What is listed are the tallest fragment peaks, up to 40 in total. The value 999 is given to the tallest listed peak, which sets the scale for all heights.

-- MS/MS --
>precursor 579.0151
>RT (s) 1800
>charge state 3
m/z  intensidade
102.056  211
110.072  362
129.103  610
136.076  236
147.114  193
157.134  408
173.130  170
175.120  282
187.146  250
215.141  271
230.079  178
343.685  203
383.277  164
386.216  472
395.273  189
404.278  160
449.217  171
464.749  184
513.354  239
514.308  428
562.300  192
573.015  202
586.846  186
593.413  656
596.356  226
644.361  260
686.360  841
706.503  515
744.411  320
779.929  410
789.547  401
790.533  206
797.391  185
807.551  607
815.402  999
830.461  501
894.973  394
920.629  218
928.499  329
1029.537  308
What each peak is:
ion	m/z
y7	815.402
y6	686.360
b5	593.413
b7	807.551
b6	706.503
y3	386.216
y4	514.308
b7-H2O	789.547
y8	928.499
y9	1029.537
y1	175.120
internal-LT	215.141
internal-LT-CO	187.146
b8	920.629
imm E	102.056
b7-NH3	790.533
y6++	343.685
precursor-H2O+++	573.015
b7-H2O++	395.273
y7-H2O	797.391
y8++	464.749
b3	383.277
b7++	404.278
Leading candidate: LRLPILTLEGDKPNR
ID confidence: 0.99
Chemical formula: C77H135N23O22
Calculated monoisotopic mass: 1734.0152 Da
Matched intensity: 62%
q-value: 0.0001
Source protein: Benzoyl-CoA reductase/2-hydroxyglutaryl-CoA dehydratase subunit, BcrC/BadD/HgdB (SAMN02745219_02470, A0A1M6J027)
Location: 296-310
Observed mass: 1734.023 Da

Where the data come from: Species: Desulfofundulus sp. TPOSR. Conditions of this sample: strain: TPOSR (DSM 110707); genome: GCF_011393055.1; material: cells; treatment: lactate (20 mM) as electron donor; time: mid-exponential phase. Peptides were generated by digestion with trypsin. Run on Orbitrap Exploris 480, fragmented with HCD.